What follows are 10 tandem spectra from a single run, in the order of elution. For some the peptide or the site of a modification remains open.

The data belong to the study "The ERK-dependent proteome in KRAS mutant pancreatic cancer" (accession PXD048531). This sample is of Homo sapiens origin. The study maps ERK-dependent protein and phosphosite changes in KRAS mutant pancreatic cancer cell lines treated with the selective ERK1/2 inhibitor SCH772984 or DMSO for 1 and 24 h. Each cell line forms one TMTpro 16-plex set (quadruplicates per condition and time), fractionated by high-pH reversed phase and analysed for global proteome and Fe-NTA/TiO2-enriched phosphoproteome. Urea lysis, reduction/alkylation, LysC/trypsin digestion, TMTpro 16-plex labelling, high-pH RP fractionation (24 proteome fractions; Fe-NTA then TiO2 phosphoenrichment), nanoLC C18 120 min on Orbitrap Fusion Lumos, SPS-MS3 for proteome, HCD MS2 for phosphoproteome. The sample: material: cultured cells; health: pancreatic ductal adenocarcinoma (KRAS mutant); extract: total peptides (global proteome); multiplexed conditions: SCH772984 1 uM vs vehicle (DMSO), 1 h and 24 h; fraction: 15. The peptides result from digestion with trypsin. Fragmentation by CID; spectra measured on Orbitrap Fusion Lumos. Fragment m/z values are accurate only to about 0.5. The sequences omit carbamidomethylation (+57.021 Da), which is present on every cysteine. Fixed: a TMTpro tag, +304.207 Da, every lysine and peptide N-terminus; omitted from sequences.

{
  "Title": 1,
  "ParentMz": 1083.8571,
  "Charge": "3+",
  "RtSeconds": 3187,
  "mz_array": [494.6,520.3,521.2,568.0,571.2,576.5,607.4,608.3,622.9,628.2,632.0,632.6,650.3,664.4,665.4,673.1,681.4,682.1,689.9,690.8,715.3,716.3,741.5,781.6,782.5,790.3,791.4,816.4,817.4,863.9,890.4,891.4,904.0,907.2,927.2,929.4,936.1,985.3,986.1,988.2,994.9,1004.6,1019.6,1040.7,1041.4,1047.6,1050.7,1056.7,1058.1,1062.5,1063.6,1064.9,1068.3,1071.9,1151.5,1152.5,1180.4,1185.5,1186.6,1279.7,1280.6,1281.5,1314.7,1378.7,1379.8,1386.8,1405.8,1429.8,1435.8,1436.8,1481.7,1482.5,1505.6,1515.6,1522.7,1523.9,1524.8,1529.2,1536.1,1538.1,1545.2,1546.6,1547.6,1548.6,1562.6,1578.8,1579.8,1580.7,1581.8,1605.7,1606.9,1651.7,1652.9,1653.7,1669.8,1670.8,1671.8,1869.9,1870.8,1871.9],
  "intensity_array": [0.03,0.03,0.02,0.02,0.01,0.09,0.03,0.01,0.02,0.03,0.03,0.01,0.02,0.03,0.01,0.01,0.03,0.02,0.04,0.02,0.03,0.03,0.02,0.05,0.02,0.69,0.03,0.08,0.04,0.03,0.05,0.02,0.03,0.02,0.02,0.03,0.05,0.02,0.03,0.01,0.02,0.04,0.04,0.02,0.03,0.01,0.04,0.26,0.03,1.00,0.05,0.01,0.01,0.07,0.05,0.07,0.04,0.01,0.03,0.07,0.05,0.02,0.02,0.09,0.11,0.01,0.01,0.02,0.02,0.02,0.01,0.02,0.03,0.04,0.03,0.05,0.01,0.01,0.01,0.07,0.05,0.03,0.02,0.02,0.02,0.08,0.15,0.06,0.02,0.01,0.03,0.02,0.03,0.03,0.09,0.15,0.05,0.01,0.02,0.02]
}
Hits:
1) SGASGPENFQVGSM(ox)PPAQQQ(deam)ITSGQMHR with an M+1 precursor | low, 55%
2) SGASGPENFQVGSM(ox)PPAQQ(deam)QITSGQMHR with an M+1 precursor | very low, 15%
3) SGASGPENFQVGSM(ox)PPAQ(deam)QQITSGQMHR with an M+1 precursor | very low, 10%
4) SGASGPENFQVGSM(ox)PPAQQQITSGQMHR with an M+2 precursor | very low, 10%
The extra dalton could be deamidation or an isotope peak.
Observed mass: 3248.549 Da (M+1 peak)
Assignments for the leading candidate: 790.3 is y14++; 1579.8 is y14+; 1669.8 is b14+; 1378.7 is b11+; 576.5 is y15+++ or b9++; 816.4 is y7+; 1279.7 is b10+; 1580.7 is y14+ M+1; 936.1 is y17++; 1280.6 is b10+ M+1; 890.4 is b7+; 817.4 is y7+ M+1; 1004.6 is b8+; 863.9 is y15++; 715.3 is y6+; 607.4 is b4+; 929.4 is y8+; 1186.6 is y10+; 1522.7 is b13+; 520.3 is b3+; 628.2 is y5+; 664.4 is b5+; 891.4 is b7+ M+1; 665.4 is b5+ M+1; 608.3 is b4+ M+1

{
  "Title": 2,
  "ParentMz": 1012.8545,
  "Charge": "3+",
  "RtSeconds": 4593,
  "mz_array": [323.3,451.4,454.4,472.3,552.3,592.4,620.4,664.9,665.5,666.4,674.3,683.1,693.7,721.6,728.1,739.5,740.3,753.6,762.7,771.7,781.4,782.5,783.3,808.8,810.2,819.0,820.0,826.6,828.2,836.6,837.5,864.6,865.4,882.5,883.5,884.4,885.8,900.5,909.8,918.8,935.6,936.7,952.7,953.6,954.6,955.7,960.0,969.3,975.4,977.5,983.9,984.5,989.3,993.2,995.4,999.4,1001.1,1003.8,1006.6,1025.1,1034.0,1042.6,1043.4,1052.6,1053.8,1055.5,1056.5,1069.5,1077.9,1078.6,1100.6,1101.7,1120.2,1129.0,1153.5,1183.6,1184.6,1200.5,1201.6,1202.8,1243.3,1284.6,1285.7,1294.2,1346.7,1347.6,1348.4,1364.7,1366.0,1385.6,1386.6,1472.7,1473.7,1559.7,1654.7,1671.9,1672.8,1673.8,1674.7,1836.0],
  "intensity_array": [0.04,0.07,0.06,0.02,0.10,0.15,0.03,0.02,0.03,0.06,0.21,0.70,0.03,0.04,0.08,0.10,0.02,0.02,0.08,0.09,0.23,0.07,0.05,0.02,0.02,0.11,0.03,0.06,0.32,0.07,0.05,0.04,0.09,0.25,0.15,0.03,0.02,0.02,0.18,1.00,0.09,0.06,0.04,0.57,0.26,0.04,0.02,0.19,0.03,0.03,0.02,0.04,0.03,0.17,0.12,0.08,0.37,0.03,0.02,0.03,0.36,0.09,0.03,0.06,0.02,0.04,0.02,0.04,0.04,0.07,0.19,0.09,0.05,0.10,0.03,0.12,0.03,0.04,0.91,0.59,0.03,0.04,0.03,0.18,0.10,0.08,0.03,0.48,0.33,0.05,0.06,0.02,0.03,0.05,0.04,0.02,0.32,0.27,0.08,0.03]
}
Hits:
1) ESVTDYTTPSSSLPNTVATN(deam)NTK | fairly high, 85%
2) ESVTDYTTPSSSLPNTVATNN(deam)TK | very low, 15%
The site of the modification is ambiguous.
Modifications: deamidation on N20
Error: -0.5 ppm
Matched intensity: 73%
Observed mass: 3035.542 Da
Assignments for the leading candidate: 918.8 is y15++; 1201.6 is b8+; 683.1 is y10++; 1202.8 is b8+ M+1; 953.6 is y6+; 1364.7 is y10+; 1034.0 is b17-H2O++; 828.2 is b13-H2O++; 1672.8 is b13+; 1673.8 is b13+ M+1; 954.6 is y6+ M+1; 882.5 is y5+; 781.4 is y4+; 1100.6 is b7+; 969.3 is y16++; 993.2 is b16++; 592.4 is a3+; 883.5 is y5+ M+1; 1183.6 is b8-H2O+; 1129.0 is b19++; 739.5 is y11++; 552.3 is y2+; 1346.7 is y10-H2O+; 935.6 is y6-H2O+; 1101.7 is b7+ M+1; 1042.6 is b17++; 865.4 is y5-NH3+; 999.4 is b6+; 1347.6 is y10-H2O+ M+1; 451.4 is y1+; 782.5 is y4+ M+1; 826.6 is y13++; 1052.6 is y7+; 666.4 is y3+; 936.7 is y6-H2O+ M+1; 1385.6 is b10+; 1559.7 is b12+; 1284.6 is b22-H2O++; 864.6 is y5-H2O+; 620.4 is b3+; 1184.6 is b8-H2O+ M+1; 1473.7 is b11+ M+1; 1836.0 is y15+; 1472.7 is b11+; 1053.8 is y7+ M+1

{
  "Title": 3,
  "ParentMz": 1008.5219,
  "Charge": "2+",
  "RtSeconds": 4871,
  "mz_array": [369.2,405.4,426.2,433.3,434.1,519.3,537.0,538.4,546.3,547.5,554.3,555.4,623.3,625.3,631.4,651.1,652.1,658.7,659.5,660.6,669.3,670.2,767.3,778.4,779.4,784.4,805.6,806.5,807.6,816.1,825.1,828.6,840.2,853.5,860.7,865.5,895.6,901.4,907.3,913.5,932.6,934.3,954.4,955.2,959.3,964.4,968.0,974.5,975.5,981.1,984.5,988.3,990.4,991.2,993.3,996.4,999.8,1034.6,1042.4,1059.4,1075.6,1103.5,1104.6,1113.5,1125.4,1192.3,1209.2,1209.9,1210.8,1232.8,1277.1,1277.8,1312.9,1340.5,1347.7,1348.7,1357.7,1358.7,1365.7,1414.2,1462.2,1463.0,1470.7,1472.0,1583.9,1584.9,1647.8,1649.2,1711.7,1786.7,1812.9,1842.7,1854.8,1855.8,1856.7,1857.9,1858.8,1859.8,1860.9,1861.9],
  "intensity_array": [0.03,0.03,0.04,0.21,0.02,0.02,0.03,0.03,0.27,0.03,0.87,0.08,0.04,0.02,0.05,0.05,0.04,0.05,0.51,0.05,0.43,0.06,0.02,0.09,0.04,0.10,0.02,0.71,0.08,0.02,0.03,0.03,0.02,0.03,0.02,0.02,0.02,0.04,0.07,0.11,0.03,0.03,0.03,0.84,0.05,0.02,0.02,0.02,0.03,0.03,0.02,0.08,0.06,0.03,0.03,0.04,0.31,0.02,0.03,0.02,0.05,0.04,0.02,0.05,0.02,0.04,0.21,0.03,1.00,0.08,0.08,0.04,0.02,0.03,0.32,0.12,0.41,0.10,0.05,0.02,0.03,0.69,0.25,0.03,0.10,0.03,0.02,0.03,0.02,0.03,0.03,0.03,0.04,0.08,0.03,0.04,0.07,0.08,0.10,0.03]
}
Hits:
1) QLLFPAEEDN(deam)GAGPPR | fairly high, 95%
Modifications: deamidation on N10
Error: +0.4 ppm
Matched intensity: 69%
Observed mass: 2015.029 Da
Assignments: 1210.8 is y12+; 554.3 is y6+; 806.5 is b4+; 1463.0 is b10+; 659.5 is b3+; 669.3 is y7+; 1357.7 is y13+; 1347.7 is b9+; 999.8 is prec-H2O++; 546.3 is b2+; 1470.7 is y14+; 433.3 is b1+; 1348.7 is b9+ M+1; 913.5 is y9+; 1358.7 is y13+ M+1; 784.4 is y8+; 1583.9 is y15+; 778.4 is a4+; 555.4 is y6+ M+1; 807.6 is b4+ M+1; 1232.8 is b8+; 670.2 is y7+ M+1; 631.4 is a3+; 1113.5 is y11+; 660.6 is b3+ M+1; 1075.6 is a7+; 426.2 is y4+; 547.5 is b2+ M+1; 1340.5 is y13-NH3+; 405.4 is a1+; 1584.9 is y15+ M+1; 369.2 is y3+; 1042.4 is y10+; 974.5 is b6+; 767.3 is y8-NH3+; 1647.8 is b13+; 434.1 is b1+ M+1

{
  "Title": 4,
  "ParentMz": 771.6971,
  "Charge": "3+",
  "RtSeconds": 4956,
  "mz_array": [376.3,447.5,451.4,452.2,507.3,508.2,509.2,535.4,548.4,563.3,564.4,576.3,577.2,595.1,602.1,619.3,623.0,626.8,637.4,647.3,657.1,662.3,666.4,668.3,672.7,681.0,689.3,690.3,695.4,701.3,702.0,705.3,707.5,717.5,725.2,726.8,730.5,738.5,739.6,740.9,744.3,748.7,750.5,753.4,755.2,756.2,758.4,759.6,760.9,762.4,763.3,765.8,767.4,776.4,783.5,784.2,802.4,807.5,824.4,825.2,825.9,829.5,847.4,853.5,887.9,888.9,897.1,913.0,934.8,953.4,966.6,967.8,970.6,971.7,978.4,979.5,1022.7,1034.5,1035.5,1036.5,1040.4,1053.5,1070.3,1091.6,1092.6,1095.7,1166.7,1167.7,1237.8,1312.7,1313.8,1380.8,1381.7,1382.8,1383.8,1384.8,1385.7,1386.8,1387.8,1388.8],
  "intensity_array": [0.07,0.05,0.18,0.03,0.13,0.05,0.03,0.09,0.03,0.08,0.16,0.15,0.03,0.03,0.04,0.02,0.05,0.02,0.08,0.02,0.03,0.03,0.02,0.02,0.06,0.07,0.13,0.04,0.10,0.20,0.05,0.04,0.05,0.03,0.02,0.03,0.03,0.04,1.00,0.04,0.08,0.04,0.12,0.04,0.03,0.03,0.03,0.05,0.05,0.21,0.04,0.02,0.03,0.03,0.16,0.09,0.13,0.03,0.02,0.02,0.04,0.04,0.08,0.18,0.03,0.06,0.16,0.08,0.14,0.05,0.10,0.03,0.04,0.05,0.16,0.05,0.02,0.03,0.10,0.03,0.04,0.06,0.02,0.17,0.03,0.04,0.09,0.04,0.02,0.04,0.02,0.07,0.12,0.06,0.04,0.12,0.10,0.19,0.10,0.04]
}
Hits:
1) MAGNEYVGFSN(deam)ATFQSER | medium, 65%
Observed mass: 2312.069 Da
Assignments: 564.4 is b3+; 507.3 is b2+; 535.4 is b7++; 637.4 is b9++; 508.2 is b2+ M+1; 970.6 is b6+; 1040.4 is y9+; 767.4 is y6+; 807.5 is b5+; 666.4 is y5+

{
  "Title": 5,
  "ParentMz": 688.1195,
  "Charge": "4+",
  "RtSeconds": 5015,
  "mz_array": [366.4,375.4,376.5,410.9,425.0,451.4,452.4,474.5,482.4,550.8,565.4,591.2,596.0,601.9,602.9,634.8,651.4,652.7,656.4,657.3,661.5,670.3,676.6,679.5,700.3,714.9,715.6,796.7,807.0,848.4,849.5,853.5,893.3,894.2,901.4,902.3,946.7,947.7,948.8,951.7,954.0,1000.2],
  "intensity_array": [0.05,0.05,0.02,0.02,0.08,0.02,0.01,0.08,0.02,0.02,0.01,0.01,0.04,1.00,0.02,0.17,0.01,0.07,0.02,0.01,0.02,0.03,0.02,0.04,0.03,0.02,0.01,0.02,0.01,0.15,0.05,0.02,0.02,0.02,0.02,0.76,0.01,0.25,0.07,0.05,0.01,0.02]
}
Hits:
1) FLSPVVPNYDNVHPN(deam)YHK | fairly high, 90%
Modifications: deamidation on N15
Error: -1.2 ppm
Matched intensity: 75%
Observed mass: 2748.449 Da
Assignments: 601.9 is y12+++; 902.3 is y12++; 947.7 is b6+; 634.8 is y13+++; 848.4 is b5+ or y4-H2O+; 948.8 is b6+ M+1; 951.7 is y13++; 894.2 is b13++; 451.4 is y1+; 714.9 is y9++; 661.5 is b9++

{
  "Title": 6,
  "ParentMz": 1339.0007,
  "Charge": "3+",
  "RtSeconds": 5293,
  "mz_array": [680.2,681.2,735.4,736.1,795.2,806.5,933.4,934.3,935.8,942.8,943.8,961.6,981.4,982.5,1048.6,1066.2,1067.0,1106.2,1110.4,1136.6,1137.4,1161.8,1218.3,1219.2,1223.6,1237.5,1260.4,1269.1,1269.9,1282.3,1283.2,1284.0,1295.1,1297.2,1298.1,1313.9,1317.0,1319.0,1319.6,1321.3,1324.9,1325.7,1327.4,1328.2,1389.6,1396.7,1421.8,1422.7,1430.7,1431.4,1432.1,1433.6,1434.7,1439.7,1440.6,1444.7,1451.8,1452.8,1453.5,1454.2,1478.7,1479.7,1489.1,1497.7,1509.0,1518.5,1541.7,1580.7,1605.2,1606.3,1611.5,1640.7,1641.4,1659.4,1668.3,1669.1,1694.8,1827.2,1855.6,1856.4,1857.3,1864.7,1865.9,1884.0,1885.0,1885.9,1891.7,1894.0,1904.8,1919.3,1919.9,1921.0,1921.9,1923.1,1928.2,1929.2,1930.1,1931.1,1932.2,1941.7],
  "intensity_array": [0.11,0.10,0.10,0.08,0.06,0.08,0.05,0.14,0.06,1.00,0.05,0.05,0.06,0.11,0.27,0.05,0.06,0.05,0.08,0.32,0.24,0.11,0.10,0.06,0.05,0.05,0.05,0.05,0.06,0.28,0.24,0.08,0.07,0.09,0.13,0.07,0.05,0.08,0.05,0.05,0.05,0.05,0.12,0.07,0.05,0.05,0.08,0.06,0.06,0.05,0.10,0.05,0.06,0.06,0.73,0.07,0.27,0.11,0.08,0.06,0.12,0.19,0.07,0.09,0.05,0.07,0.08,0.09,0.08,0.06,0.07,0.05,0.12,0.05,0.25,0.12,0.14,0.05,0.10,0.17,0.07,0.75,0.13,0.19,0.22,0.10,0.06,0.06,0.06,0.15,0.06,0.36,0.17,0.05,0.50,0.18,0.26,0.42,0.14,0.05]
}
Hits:
1) GSGTGAAGASDTTIKPN(deam)PENTGPTLEWDNYDLR | very low, 35%
2) GSGTGAAGASDTTIKPNPEN(deam)TGPTLEWDNYDLR | very low, 15%
The site of the modification is ambiguous.
Observed mass: 4013.980 Da
Assignments for the leading candidate: 942.8 is b15++; 1864.7 is b31++; 1440.6 is y22++; 1921.0 is b32++; 1136.6 is b11+; 1451.8 is b14+; 1048.6 is b17++; 1668.3 is b28++; 1137.4 is b11+ M+1; 1885.0 is b15+ M+1; 1884.0 is b15+; 1298.1 is b22++; 1478.7 is y12+; 1161.8 is b19++; 1452.8 is b14+ M+1; 680.2 is y5+; 735.4 is b6+; 1855.6 is b31-H2O++; 1497.7 is y23++; 1605.2 is y26++; 806.5 is b7+; 1541.7 is y24++; 1110.4 is y8+; 1421.8 is y11+; 1453.5 is b25++; 981.4 is y7+; 1422.7 is y11+ M+1; 795.2 is y6+; 1919.9 is y16+; 1640.7 is y27++; 1269.1 is b21++; 1389.6 is y21++; 1223.6 is y9+; 1396.7 is b24++; 1237.5 is b12+

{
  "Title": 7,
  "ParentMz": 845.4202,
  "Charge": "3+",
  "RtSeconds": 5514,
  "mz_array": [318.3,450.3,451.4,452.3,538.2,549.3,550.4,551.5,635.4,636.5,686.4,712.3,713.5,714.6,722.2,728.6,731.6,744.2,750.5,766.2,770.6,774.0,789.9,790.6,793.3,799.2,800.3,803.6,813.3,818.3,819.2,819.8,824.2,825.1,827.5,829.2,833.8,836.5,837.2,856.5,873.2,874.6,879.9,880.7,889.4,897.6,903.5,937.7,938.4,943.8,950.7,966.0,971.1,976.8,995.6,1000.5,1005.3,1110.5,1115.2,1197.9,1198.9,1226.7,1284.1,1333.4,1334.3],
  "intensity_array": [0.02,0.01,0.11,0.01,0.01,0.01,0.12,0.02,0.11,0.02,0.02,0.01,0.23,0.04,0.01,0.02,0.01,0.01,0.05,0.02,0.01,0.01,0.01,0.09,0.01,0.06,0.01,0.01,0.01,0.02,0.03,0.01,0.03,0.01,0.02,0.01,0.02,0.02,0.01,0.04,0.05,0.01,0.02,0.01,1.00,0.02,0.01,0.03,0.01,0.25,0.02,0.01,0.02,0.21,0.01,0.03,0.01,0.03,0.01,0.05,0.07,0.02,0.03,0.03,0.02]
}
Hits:
1) EAN(deam)GLPIM(ox)ESNCFDPSK | medium, 70%
Observed mass: 2533.239 Da
Assignments: 451.4 is y1+; 635.4 is y3+; 790.6 is b5+; 873.2 is y12++; 750.5 is y4+; 1000.5 is b7+; 950.7 is b14++; 636.5 is y3+ M+1; 452.3 is y1+ M+1

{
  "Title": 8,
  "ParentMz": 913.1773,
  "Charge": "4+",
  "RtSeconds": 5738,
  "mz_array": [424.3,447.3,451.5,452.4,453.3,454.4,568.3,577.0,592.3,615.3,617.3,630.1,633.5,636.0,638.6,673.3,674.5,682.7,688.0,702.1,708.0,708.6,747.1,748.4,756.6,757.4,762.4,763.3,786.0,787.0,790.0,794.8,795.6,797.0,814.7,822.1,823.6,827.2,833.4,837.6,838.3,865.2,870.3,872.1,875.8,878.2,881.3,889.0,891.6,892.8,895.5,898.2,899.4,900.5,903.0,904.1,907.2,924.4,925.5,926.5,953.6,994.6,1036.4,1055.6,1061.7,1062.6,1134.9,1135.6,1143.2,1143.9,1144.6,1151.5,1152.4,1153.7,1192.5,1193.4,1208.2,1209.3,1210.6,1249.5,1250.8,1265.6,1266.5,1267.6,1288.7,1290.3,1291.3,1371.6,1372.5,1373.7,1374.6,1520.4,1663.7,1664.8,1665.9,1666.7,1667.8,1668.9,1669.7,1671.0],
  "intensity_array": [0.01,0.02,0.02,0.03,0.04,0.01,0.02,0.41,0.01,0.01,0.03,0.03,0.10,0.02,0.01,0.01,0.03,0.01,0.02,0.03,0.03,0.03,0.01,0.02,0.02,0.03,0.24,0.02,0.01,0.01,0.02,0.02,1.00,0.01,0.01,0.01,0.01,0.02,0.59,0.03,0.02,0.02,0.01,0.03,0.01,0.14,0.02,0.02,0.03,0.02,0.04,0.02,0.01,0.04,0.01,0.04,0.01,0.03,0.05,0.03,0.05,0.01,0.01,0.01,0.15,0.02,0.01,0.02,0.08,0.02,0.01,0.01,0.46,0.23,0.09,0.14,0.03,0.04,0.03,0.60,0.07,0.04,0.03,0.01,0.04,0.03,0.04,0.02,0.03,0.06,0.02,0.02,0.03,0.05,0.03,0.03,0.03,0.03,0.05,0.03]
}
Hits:
1) GM(ox)QELGVHPDQETYTDYVIPCFDSVNSAR with an M+1 precursor | medium, 70%
2) GM(ox)Q(deam)ELGVHPDQETYTDYVIPCFDSVNSAR | very low, 15%
The extra dalton could be deamidation or an isotope peak.
Observed mass: 3648.680 Da (M+1 peak)
Assignments for the leading candidate: 1249.5 is b19++; 1152.4 is y10+; 577.0 is y10++; 1061.7 is b16++; 633.5 is y6+ or y11++; 1192.5 is b18++; 1143.2 is b17++; 953.6 is b14++; 895.5 is y8+; 1265.6 is y11+; 1266.5 is y11+ M+1; 1135.6 is y10-NH3+

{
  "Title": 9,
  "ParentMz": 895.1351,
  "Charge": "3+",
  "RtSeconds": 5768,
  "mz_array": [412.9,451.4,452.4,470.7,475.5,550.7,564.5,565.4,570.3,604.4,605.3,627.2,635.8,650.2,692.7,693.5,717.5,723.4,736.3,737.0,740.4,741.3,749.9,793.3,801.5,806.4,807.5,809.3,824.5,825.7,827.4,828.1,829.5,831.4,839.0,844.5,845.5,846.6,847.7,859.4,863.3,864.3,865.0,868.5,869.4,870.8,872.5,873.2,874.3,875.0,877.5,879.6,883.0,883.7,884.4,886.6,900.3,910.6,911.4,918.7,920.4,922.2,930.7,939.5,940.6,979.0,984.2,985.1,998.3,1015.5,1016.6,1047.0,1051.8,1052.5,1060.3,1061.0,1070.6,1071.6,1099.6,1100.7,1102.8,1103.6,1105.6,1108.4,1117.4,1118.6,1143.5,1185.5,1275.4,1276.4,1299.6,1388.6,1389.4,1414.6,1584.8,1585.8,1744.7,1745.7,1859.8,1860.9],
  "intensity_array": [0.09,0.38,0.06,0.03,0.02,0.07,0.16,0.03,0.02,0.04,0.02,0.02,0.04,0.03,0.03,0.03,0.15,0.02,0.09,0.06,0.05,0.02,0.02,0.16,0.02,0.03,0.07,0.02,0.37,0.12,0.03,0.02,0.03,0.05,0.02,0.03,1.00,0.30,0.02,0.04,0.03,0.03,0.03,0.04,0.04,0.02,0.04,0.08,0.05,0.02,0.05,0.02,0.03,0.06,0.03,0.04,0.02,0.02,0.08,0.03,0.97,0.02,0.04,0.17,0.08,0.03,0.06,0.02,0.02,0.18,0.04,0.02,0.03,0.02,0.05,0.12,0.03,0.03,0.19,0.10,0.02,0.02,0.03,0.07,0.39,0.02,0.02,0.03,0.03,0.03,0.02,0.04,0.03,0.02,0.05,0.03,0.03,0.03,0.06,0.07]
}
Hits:
1) GLELQPQDNN(deam)GLCDPYIK | fairly high, 95%
Modifications: deamidation on N10
Error: +0.5 ppm
Matched intensity: 66%
Observed mass: 2682.383 Da
Assignments: 845.5 is b5+; 920.4 is y13++; 1117.4 is b17++; 451.4 is y1+; 824.5 is y4+; 846.6 is b5+ M+1; 1099.6 is y6+; 939.5 is y5+; 793.3 is b12++; 564.5 is y2+; 717.5 is b4+; 825.7 is y4+ M+1; 1100.7 is y6+ M+1; 736.3 is b11++; 412.9 is y4++; 873.2 is b13++; 940.6 is y5+ M+1; 984.2 is y14++; 452.4 is y1+ M+1; 1584.8 is b12+; 604.4 is b3+; 1585.8 is b12+ M+1; 565.4 is y2+ M+1; 979.0 is b15++; 1070.6 is b7+; 749.9 is y10++; 605.3 is b3+ M+1

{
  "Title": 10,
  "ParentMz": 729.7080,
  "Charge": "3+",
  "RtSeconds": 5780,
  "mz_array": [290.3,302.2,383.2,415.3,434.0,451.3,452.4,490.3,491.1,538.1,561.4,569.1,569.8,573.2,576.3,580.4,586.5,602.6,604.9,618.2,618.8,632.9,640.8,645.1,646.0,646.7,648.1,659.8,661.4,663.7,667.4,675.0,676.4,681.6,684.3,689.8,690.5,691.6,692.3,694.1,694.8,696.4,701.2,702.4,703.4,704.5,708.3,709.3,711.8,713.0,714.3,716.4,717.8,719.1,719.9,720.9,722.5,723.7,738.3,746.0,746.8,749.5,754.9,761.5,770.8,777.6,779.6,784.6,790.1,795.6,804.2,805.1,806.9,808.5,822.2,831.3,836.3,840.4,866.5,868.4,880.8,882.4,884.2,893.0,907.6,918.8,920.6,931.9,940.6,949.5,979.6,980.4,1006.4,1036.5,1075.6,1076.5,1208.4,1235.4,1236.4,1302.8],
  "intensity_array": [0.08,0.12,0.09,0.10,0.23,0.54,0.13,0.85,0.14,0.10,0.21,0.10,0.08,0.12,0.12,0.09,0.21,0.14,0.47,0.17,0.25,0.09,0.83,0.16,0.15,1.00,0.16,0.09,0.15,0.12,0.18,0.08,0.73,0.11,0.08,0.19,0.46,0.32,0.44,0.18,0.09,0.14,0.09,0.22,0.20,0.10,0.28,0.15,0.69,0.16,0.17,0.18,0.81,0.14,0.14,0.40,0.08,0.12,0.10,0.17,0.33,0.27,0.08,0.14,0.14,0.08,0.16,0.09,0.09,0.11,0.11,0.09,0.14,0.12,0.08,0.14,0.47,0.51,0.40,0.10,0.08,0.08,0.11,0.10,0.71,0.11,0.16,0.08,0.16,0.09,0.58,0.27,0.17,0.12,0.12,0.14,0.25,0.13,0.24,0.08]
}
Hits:
1) DLLGYLN(deam)GEASTSASIDR | fairly high, 90%
Modifications: deamidation on N7
Error: -0.3 ppm
Matched intensity: 37%
Observed mass: 2186.102 Da
Assignments: 646.7 is b3+; 490.3 is y4+; 640.8 is b9++; 676.4 is b10++; 907.6 is y9+; 979.6 is b6+; 840.4 is b14-H2O++; 604.9 is y12++; 836.3 is y8+; 866.5 is b5+; 749.5 is y7+; 1208.4 is y12+; 561.4 is y5+; 661.4 is y13++; 1076.5 is b7-H2O+ or y11-NH3+; 1036.5 is y10+; 893.0 is b15++; 949.5 is b16++; 290.3 is y2+